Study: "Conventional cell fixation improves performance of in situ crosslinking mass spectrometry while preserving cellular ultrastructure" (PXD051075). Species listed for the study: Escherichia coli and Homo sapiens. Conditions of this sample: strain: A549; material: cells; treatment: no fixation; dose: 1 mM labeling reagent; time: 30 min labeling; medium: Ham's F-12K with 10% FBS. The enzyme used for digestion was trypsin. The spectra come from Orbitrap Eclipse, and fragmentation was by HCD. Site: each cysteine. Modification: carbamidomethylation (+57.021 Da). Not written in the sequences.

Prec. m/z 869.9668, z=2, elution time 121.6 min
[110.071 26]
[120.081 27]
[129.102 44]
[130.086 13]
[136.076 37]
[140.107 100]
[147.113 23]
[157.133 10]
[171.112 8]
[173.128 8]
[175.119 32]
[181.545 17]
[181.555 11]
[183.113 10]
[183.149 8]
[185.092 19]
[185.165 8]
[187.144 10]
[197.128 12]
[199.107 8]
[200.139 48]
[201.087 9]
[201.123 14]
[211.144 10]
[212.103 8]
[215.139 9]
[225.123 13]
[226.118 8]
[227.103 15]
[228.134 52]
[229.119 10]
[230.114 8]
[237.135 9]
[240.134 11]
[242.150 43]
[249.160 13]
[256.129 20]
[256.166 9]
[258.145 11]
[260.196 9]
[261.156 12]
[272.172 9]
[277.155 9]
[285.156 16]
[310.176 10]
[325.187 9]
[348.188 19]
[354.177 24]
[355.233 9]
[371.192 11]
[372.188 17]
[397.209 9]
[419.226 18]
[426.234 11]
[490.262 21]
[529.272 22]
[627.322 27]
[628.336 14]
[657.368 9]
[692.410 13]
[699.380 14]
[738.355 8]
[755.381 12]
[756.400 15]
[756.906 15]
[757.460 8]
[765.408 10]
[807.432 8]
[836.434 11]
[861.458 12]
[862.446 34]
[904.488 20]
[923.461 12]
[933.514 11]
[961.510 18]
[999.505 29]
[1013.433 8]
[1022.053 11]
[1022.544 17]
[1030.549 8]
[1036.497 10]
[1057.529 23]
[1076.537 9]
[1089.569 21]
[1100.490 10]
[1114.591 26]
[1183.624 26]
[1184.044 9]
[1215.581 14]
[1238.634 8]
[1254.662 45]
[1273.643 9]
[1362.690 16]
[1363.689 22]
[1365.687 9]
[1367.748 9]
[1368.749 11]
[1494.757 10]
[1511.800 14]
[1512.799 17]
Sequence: NLGSIAK[+56.0262]MLQHAASNK
Probability correct: 90%
PTMs: propionylation on K7
Theoretical neutral mass: 1737.9196 Da
Bonds covered: 13 of 15
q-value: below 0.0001
Source protein: Ras GTPase-activating-like protein IQGAP1 (IQGAP1, P46940)
Order not shown by the fragments: N1-L2, M8-L9
Annotation:
228.134  b2
200.139  a2
1254.662  y11
129.102  y1-H2O
999.505  y9
627.322  y6
110.071  immonium H
1183.624  y10
354.177  b4-H2O
147.113  y1
490.262  y5
348.188  y3
419.226  y4
1512.799  y14 M+1
372.188  b4
285.156  b3
756.906  y14²⁺ M+1
756.400  y14²⁺
1511.800  y14
130.086  y1-NH3
261.156  y2
861.458  prec-NH3²⁺
755.381  y7
240.134  int(LGS-H2O)
1368.749  y12 M+1
258.145  int(LGS)
1367.748  y12
738.355  y7-NH3
212.103  int(AAS-H2O)
230.114  int(AAS)